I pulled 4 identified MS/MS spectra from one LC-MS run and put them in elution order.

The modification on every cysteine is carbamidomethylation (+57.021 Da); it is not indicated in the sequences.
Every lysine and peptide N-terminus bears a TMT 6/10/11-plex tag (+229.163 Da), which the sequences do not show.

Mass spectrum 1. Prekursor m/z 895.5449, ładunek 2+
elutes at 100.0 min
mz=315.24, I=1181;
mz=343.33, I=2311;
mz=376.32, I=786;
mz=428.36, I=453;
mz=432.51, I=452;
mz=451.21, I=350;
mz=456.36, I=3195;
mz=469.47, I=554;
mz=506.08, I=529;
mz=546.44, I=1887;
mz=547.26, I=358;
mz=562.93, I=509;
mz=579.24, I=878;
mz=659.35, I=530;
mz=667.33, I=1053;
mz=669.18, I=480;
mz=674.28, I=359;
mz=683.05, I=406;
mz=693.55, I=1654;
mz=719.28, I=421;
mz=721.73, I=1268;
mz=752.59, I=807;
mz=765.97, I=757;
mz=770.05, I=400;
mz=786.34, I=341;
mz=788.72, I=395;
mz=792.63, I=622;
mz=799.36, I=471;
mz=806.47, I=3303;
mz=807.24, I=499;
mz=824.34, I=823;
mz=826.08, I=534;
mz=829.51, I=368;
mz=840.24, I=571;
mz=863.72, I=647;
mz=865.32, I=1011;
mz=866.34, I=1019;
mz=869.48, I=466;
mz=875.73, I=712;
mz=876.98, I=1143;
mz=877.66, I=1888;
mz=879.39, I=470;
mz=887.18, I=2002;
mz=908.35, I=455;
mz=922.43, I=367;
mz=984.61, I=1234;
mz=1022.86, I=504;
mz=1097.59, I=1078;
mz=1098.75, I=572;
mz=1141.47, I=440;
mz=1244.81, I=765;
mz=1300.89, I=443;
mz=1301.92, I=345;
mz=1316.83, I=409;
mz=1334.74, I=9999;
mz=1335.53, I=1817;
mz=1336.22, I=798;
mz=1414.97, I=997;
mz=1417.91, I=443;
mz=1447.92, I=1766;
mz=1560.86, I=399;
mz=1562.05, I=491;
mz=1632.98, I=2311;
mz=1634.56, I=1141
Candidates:
1. LLPTNTDIFGLK (99%)
Peaks accounted for:
mz=315.24, I=1181, annotation=a1;
mz=343.33, I=2311, annotation=b1;
mz=376.32, I=786, annotation=y1;
mz=428.36, I=453, annotation=a2;
mz=432.51, I=452, annotation=unassigned;
mz=451.21, I=350, annotation=unassigned;
mz=456.36, I=3195, annotation=b2;
mz=469.47, I=554, annotation=unassigned;
mz=506.08, I=529, annotation=unassigned;
mz=546.44, I=1887, annotation=y3;
mz=547.26, I=358, annotation=y3 M+1;
mz=562.93, I=509, annotation=unassigned;
mz=579.24, I=878, annotation=unassigned;
mz=659.35, I=530, annotation=unassigned;
mz=667.33, I=1053, annotation=unassigned;
mz=669.18, I=480, annotation=unassigned;
mz=674.28, I=359, annotation=unassigned;
mz=683.05, I=406, annotation=unassigned;
mz=693.55, I=1654, annotation=y4;
mz=719.28, I=421, annotation=unassigned;
mz=721.73, I=1268, annotation=unassigned;
mz=752.59, I=807, annotation=unassigned;
mz=765.97, I=757, annotation=unassigned;
mz=770.05, I=400, annotation=unassigned;
mz=786.34, I=341, annotation=unassigned;
mz=788.72, I=395, annotation=unassigned;
mz=792.63, I=622, annotation=unassigned;
mz=799.36, I=471, annotation=unassigned;
mz=806.47, I=3303, annotation=y5;
mz=807.24, I=499, annotation=unassigned;
mz=824.34, I=823, annotation=unassigned;
mz=826.08, I=534, annotation=unassigned;
mz=829.51, I=368, annotation=unassigned;
mz=840.24, I=571, annotation=unassigned;
mz=863.72, I=647, annotation=unassigned;
mz=865.32, I=1011, annotation=unassigned;
mz=866.34, I=1019, annotation=unassigned;
mz=869.48, I=466, annotation=b6;
mz=875.73, I=712, annotation=unassigned;
mz=876.98, I=1143, annotation=unassigned;
mz=877.66, I=1888, annotation=unassigned;
mz=879.39, I=470, annotation=unassigned;
mz=887.18, I=2002, annotation=unassigned;
mz=908.35, I=455, annotation=unassigned;
mz=922.43, I=367, annotation=unassigned;
mz=984.61, I=1234, annotation=b7;
mz=1022.86, I=504, annotation=unassigned;
mz=1097.59, I=1078, annotation=b8;
mz=1098.75, I=572, annotation=b8 M+1;
mz=1141.47, I=440, annotation=unassigned;
mz=1244.81, I=765, annotation=b9;
mz=1300.89, I=443, annotation=unassigned;
mz=1301.92, I=345, annotation=unassigned;
mz=1316.83, I=409, annotation=y10-18;
mz=1334.74, I=9999, annotation=y10;
mz=1335.53, I=1817, annotation=unassigned;
mz=1336.22, I=798, annotation=unassigned;
mz=1414.97, I=997, annotation=b11;
mz=1417.91, I=443, annotation=unassigned;
mz=1447.92, I=1766, annotation=y11;
mz=1560.86, I=399, annotation=unassigned;
mz=1562.05, I=491, annotation=unassigned;
mz=1632.98, I=2311, annotation=unassigned;
mz=1634.56, I=1141, annotation=unassigned

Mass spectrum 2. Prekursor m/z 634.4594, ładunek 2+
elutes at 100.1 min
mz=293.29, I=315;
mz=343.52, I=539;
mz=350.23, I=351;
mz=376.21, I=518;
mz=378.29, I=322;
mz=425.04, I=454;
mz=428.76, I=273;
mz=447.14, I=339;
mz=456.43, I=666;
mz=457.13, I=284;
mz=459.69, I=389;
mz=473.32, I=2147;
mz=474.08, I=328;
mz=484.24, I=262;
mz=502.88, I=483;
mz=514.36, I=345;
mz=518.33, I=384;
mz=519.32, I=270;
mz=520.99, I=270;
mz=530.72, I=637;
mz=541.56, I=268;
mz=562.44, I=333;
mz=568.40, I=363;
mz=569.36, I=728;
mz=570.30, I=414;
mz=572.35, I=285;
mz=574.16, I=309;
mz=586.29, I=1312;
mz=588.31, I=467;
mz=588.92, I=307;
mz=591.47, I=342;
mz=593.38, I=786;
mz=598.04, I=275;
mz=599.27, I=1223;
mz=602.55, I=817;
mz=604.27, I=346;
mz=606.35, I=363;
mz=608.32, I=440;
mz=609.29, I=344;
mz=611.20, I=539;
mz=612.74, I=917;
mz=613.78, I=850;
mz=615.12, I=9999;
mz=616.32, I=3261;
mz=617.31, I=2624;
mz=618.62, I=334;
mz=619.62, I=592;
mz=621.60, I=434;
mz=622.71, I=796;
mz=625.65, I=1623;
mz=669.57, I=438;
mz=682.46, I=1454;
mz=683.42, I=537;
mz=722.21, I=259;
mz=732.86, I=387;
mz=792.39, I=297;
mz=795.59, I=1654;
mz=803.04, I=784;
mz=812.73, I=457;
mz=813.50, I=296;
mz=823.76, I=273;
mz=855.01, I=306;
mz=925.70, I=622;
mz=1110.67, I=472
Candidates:
1. ILLLIPK (99%)
Peaks accounted for:
mz=293.29, I=315, annotation=unassigned;
mz=343.52, I=539, annotation=unassigned;
mz=350.23, I=351, annotation=unassigned;
mz=376.21, I=518, annotation=y1;
mz=378.29, I=322, annotation=unassigned;
mz=425.04, I=454, annotation=unassigned;
mz=428.76, I=273, annotation=unassigned;
mz=447.14, I=339, annotation=unassigned;
mz=456.43, I=666, annotation=unassigned;
mz=457.13, I=284, annotation=unassigned;
mz=459.69, I=389, annotation=unassigned;
mz=473.32, I=2147, annotation=y2;
mz=474.08, I=328, annotation=unassigned;
mz=484.24, I=262, annotation=unassigned;
mz=502.88, I=483, annotation=unassigned;
mz=514.36, I=345, annotation=unassigned;
mz=518.33, I=384, annotation=unassigned;
mz=519.32, I=270, annotation=unassigned;
mz=520.99, I=270, annotation=unassigned;
mz=530.72, I=637, annotation=unassigned;
mz=541.56, I=268, annotation=a3;
mz=562.44, I=333, annotation=unassigned;
mz=568.40, I=363, annotation=y3-18;
mz=569.36, I=728, annotation=unassigned;
mz=570.30, I=414, annotation=unassigned;
mz=572.35, I=285, annotation=unassigned;
mz=574.16, I=309, annotation=unassigned;
mz=586.29, I=1312, annotation=y3;
mz=588.31, I=467, annotation=unassigned;
mz=588.92, I=307, annotation=unassigned;
mz=591.47, I=342, annotation=unassigned;
mz=593.38, I=786, annotation=unassigned;
mz=598.04, I=275, annotation=unassigned;
mz=599.27, I=1223, annotation=unassigned;
mz=602.55, I=817, annotation=unassigned;
mz=604.27, I=346, annotation=unassigned;
mz=606.35, I=363, annotation=unassigned;
mz=608.32, I=440, annotation=unassigned;
mz=609.29, I=344, annotation=unassigned;
mz=611.20, I=539, annotation=unassigned;
mz=612.74, I=917, annotation=unassigned;
mz=613.78, I=850, annotation=unassigned;
mz=615.12, I=9999, annotation=unassigned;
mz=616.32, I=3261, annotation=unassigned;
mz=617.31, I=2624, annotation=unassigned;
mz=618.62, I=334, annotation=unassigned;
mz=619.62, I=592, annotation=unassigned;
mz=621.60, I=434, annotation=unassigned;
mz=622.71, I=796, annotation=unassigned;
mz=625.65, I=1623, annotation=parent-18^2+;
mz=669.57, I=438, annotation=unassigned;
mz=682.46, I=1454, annotation=b4;
mz=683.42, I=537, annotation=b4 M+1;
mz=722.21, I=259, annotation=unassigned;
mz=732.86, I=387, annotation=unassigned;
mz=792.39, I=297, annotation=unassigned;
mz=795.59, I=1654, annotation=b5;
mz=803.04, I=784, annotation=unassigned;
mz=812.73, I=457, annotation=unassigned;
mz=813.50, I=296, annotation=unassigned;
mz=823.76, I=273, annotation=unassigned;
mz=855.01, I=306, annotation=unassigned;
mz=925.70, I=622, annotation=y6;
mz=1110.67, I=472, annotation=unassigned

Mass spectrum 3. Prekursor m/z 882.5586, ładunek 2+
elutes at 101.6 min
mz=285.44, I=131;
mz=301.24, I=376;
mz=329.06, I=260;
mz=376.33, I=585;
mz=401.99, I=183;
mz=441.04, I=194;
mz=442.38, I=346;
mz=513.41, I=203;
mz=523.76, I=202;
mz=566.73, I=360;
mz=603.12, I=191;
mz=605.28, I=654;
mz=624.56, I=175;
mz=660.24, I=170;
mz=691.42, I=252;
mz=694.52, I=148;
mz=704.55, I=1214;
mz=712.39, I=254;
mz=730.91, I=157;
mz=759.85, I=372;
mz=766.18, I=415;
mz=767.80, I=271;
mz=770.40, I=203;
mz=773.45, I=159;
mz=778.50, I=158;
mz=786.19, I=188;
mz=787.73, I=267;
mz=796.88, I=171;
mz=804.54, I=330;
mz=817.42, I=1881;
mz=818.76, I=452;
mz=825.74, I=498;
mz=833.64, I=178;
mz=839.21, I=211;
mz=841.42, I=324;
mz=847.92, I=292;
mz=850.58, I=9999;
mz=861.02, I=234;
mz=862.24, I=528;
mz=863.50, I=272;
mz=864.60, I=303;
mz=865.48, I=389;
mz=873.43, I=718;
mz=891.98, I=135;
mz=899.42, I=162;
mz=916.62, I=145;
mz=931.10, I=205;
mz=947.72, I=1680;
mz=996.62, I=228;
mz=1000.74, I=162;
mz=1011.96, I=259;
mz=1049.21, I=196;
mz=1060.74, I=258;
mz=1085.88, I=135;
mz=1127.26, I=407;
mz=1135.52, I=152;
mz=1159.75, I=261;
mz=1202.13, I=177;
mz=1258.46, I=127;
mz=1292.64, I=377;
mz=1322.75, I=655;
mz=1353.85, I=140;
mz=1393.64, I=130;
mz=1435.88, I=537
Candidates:
1. VIYVLPM(+15.99)LTIK (99%)
Peaks accounted for:
mz=285.44, I=131, annotation=unassigned;
mz=301.24, I=376, annotation=a1;
mz=329.06, I=260, annotation=unassigned;
mz=376.33, I=585, annotation=y1;
mz=401.99, I=183, annotation=unassigned;
mz=441.04, I=194, annotation=unassigned;
mz=442.38, I=346, annotation=b2;
mz=513.41, I=203, annotation=unassigned;
mz=523.76, I=202, annotation=unassigned;
mz=566.73, I=360, annotation=unassigned;
mz=603.12, I=191, annotation=unassigned;
mz=605.28, I=654, annotation=unassigned;
mz=624.56, I=175, annotation=unassigned;
mz=660.24, I=170, annotation=unassigned;
mz=691.42, I=252, annotation=unassigned;
mz=694.52, I=148, annotation=unassigned;
mz=704.55, I=1214, annotation=b4;
mz=712.39, I=254, annotation=unassigned;
mz=730.91, I=157, annotation=unassigned;
mz=759.85, I=372, annotation=unassigned;
mz=766.18, I=415, annotation=unassigned;
mz=767.80, I=271, annotation=unassigned;
mz=770.40, I=203, annotation=unassigned;
mz=773.45, I=159, annotation=unassigned;
mz=778.50, I=158, annotation=unassigned;
mz=786.19, I=188, annotation=unassigned;
mz=787.73, I=267, annotation=unassigned;
mz=796.88, I=171, annotation=unassigned;
mz=804.54, I=330, annotation=unassigned;
mz=817.42, I=1881, annotation=b5;
mz=818.76, I=452, annotation=unassigned;
mz=825.74, I=498, annotation=unassigned;
mz=833.64, I=178, annotation=unassigned;
mz=839.21, I=211, annotation=unassigned;
mz=841.42, I=324, annotation=unassigned;
mz=847.92, I=292, annotation=unassigned;
mz=850.58, I=9999, annotation=y5;
mz=861.02, I=234, annotation=unassigned;
mz=862.24, I=528, annotation=unassigned;
mz=863.50, I=272, annotation=unassigned;
mz=864.60, I=303, annotation=unassigned;
mz=865.48, I=389, annotation=unassigned;
mz=873.43, I=718, annotation=unassigned;
mz=891.98, I=135, annotation=unassigned;
mz=899.42, I=162, annotation=unassigned;
mz=916.62, I=145, annotation=unassigned;
mz=931.10, I=205, annotation=unassigned;
mz=947.72, I=1680, annotation=y6;
mz=996.62, I=228, annotation=unassigned;
mz=1000.74, I=162, annotation=unassigned;
mz=1011.96, I=259, annotation=unassigned;
mz=1049.21, I=196, annotation=unassigned;
mz=1060.74, I=258, annotation=y7;
mz=1085.88, I=135, annotation=unassigned;
mz=1127.26, I=407, annotation=unassigned;
mz=1135.52, I=152, annotation=unassigned;
mz=1159.75, I=261, annotation=y8;
mz=1202.13, I=177, annotation=unassigned;
mz=1258.46, I=127, annotation=unassigned;
mz=1292.64, I=377, annotation=unassigned;
mz=1322.75, I=655, annotation=y9;
mz=1353.85, I=140, annotation=unassigned;
mz=1393.64, I=130, annotation=unassigned;
mz=1435.88, I=537, annotation=y10

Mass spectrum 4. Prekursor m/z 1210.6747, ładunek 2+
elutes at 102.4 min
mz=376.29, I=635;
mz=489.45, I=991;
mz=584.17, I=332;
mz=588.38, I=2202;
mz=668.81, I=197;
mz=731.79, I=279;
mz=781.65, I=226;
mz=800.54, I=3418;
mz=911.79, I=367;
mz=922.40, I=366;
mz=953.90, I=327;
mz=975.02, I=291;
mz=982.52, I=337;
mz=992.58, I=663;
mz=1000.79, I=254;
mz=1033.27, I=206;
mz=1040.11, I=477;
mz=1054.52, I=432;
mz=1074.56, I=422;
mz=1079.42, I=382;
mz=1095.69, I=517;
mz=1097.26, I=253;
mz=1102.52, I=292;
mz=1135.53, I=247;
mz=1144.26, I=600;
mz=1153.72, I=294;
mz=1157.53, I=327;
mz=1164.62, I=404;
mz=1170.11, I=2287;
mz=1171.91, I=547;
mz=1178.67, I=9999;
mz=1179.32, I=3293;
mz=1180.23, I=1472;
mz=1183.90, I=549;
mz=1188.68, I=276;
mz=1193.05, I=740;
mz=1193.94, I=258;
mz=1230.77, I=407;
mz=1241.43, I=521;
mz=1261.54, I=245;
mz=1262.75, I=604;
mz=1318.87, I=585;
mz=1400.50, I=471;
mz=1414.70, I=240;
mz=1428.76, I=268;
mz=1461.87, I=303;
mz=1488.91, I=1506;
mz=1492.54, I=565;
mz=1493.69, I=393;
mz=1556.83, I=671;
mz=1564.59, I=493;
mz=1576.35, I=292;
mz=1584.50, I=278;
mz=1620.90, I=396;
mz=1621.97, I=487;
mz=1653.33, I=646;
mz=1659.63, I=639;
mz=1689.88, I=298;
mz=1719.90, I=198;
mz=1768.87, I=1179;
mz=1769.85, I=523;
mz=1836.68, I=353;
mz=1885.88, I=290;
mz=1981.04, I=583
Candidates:
1. IQLM(+15.99)NSGIGWFQPDVLK (99%)
Peaks accounted for:
mz=376.29, I=635, annotation=y1;
mz=489.45, I=991, annotation=y2;
mz=584.17, I=332, annotation=unassigned;
mz=588.38, I=2202, annotation=y3;
mz=668.81, I=197, annotation=unassigned;
mz=731.79, I=279, annotation=unassigned;
mz=781.65, I=226, annotation=unassigned;
mz=800.54, I=3418, annotation=y5;
mz=911.79, I=367, annotation=unassigned;
mz=922.40, I=366, annotation=unassigned;
mz=953.90, I=327, annotation=unassigned;
mz=975.02, I=291, annotation=unassigned;
mz=982.52, I=337, annotation=unassigned;
mz=992.58, I=663, annotation=unassigned;
mz=1000.79, I=254, annotation=unassigned;
mz=1033.27, I=206, annotation=unassigned;
mz=1040.11, I=477, annotation=unassigned;
mz=1054.52, I=432, annotation=unassigned;
mz=1074.56, I=422, annotation=a8;
mz=1079.42, I=382, annotation=unassigned;
mz=1095.69, I=517, annotation=unassigned;
mz=1097.26, I=253, annotation=unassigned;
mz=1102.52, I=292, annotation=b8;
mz=1135.53, I=247, annotation=unassigned;
mz=1144.26, I=600, annotation=unassigned;
mz=1153.72, I=294, annotation=unassigned;
mz=1157.53, I=327, annotation=unassigned;
mz=1164.62, I=404, annotation=unassigned;
mz=1170.11, I=2287, annotation=unassigned;
mz=1171.91, I=547, annotation=unassigned;
mz=1178.67, I=9999, annotation=unassigned;
mz=1179.32, I=3293, annotation=unassigned;
mz=1180.23, I=1472, annotation=unassigned;
mz=1183.90, I=549, annotation=unassigned;
mz=1188.68, I=276, annotation=unassigned;
mz=1193.05, I=740, annotation=unassigned;
mz=1193.94, I=258, annotation=unassigned;
mz=1230.77, I=407, annotation=unassigned;
mz=1241.43, I=521, annotation=unassigned;
mz=1261.54, I=245, annotation=unassigned;
mz=1262.75, I=604, annotation=unassigned;
mz=1318.87, I=585, annotation=y9;
mz=1400.50, I=471, annotation=unassigned;
mz=1414.70, I=240, annotation=unassigned;
mz=1428.76, I=268, annotation=unassigned;
mz=1461.87, I=303, annotation=unassigned;
mz=1488.91, I=1506, annotation=y11;
mz=1492.54, I=565, annotation=unassigned;
mz=1493.69, I=393, annotation=unassigned;
mz=1556.83, I=671, annotation=unassigned;
mz=1564.59, I=493, annotation=unassigned;
mz=1576.35, I=292, annotation=unassigned;
mz=1584.50, I=278, annotation=unassigned;
mz=1620.90, I=396, annotation=b12;
mz=1621.97, I=487, annotation=b12 M+1;
mz=1653.33, I=646, annotation=unassigned;
mz=1659.63, I=639, annotation=unassigned;
mz=1689.88, I=298, annotation=unassigned;
mz=1719.90, I=198, annotation=unassigned;
mz=1768.87, I=1179, annotation=unassigned;
mz=1769.85, I=523, annotation=unassigned;
mz=1836.68, I=353, annotation=unassigned;
mz=1885.88, I=290, annotation=unassigned;
mz=1981.04, I=583, annotation=unassigned

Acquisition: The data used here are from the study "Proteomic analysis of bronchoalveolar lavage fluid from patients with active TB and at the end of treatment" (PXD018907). The sample is from Homo sapiens. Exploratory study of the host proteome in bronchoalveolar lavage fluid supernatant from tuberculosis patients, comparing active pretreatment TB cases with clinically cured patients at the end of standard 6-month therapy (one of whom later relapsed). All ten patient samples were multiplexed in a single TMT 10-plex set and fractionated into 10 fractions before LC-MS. Sample conditions: material: bronchoalveolar lavage fluid supernatant; mixed groups: active TB pretreatment and end of treatment in one TMT set; extract: albumin and IgG depleted, C18 StageTip fractionated peptides; fraction: fraction 10. Enzyme used for proteolysis: trypsin. The peptide ions were fragmented by CID; the mass spectrometer was Orbitrap Fusion Lumos. Fragment tolerance: 0.5 m/z.